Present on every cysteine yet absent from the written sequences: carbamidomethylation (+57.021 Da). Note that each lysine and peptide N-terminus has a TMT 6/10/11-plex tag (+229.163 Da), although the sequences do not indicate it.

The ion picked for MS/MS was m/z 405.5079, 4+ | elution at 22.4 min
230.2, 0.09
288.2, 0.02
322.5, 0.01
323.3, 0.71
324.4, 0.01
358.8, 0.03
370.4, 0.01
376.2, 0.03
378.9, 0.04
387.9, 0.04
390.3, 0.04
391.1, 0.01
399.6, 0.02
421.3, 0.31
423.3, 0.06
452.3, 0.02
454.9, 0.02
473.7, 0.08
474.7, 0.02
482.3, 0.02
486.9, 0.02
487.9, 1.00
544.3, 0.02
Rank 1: KEEELRK 65%; alternatively KEEEIRK 30%
These differ only by I and L, which have the same mass.
Fragment annotation under the best match: y1 376.2; y3(2+) 323.3; y4(2+) 387.9; y5(2+) 452.3; b2(2+) 358.8; b3(2+) 423.3; b4(2+) 487.9; y4-18(2+) 378.9

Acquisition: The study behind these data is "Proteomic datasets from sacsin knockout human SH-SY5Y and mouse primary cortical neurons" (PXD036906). Organism of origin: Mus musculus. The protein sample was treated with trypsin for digestion. Fragmentation was carried out by CID. Expect fragment mass errors of up to 0.5 m/z.